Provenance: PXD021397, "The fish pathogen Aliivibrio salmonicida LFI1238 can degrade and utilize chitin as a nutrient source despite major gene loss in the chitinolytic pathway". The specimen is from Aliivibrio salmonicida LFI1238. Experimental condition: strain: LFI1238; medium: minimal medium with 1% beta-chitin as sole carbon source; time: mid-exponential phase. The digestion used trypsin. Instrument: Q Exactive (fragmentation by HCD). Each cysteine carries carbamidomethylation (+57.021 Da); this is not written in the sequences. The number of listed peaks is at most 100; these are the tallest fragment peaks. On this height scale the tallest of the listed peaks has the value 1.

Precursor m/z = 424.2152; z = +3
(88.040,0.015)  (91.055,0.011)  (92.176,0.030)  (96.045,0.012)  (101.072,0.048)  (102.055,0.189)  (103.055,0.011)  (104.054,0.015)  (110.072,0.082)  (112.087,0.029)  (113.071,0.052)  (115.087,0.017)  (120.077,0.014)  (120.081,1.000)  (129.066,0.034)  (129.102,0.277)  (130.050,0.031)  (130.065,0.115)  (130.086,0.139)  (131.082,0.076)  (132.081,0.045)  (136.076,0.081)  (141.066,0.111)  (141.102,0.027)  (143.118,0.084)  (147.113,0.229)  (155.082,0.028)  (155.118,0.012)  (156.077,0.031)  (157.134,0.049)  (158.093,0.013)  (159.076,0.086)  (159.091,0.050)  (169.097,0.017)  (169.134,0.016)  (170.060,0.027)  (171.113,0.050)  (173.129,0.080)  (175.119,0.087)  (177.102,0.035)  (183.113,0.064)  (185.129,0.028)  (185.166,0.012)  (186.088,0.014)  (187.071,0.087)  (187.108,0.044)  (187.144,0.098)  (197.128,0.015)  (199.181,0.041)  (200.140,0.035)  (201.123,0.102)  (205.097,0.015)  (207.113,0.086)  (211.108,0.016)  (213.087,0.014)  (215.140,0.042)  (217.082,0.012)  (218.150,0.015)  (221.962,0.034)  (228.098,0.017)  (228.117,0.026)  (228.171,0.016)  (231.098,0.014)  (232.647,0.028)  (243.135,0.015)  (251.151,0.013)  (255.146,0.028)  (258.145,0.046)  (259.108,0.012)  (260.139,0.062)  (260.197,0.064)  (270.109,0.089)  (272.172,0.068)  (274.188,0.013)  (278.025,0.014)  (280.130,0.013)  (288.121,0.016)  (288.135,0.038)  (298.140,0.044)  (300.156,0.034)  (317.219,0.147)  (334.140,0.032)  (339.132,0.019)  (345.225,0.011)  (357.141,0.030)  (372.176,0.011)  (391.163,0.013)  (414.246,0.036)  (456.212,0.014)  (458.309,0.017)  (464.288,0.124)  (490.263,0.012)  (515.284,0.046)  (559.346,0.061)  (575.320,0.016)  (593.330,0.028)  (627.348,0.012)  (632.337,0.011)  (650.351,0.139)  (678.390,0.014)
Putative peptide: GTEVSFGEFGLK
Confidence: 99%
PTMs: none
Share of listed intensity explained: 57%
Cleavages seen: 8 of 11
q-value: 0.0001
Organism: Aliivibrio salmonicida
Ion assignments:
* 102.055 = immonium E
* 120.081 = immonium F
* 129.102 = y1-H2O
* 130.086 = y1-NH3
* 131.082 = a2
* 141.066 = b2-H2O
* 143.118 = GL-CO internal
* 147.113 = y1
* 159.076 = b2
* 169.097 = VS-H2O internal
* 171.113 = GL internal
* 177.102 = FG-CO internal
* 187.071 = GE internal
* 187.108 = VS internal
* 205.097 = FG internal
* 213.087 = TE-H2O internal
* 231.098 = TE internal
* 232.647 = y4++
* 260.197 = y2
* 270.109 = b3-H2O
* 288.121 = b3
* 317.219 = y3
* 334.140 = FGE internal
* 391.163 = GEFG internal
* 456.212 = b5-H2O
* 464.288 = y4
* 575.320 = y5-H2O
* 593.330 = y5
* 632.337 = y6-H2O
* 650.351 = y6